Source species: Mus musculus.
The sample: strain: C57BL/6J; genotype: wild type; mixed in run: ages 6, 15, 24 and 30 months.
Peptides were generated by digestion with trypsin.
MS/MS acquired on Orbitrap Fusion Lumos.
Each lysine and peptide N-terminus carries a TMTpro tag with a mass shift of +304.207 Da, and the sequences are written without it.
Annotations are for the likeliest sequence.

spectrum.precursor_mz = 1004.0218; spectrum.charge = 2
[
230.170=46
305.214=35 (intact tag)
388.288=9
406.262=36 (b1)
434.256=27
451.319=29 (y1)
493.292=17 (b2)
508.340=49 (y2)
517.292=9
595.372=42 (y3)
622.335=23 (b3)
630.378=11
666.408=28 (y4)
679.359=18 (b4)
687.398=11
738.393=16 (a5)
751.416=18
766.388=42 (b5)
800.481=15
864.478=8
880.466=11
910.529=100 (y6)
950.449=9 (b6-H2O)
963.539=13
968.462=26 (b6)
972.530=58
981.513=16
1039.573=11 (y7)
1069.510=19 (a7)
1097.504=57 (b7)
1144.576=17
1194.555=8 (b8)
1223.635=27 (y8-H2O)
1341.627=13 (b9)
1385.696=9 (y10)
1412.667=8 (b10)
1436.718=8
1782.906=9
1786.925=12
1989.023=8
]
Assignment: TSEGSW[Oxidation]EPFASGK
Match probability: 90%
Close rivals: nothing close
Modified residues: oxidation on W6 | Molecular formula: C77[13C]14H137N17[15N]4O29 | Cleavages seen: 12 of 12 | Source protein: Transthyretin (Ttr, P07309) | Protein positions: 56-68 | Protein's organism: Mus musculus | Precursor neutral mass: 2006.029 Da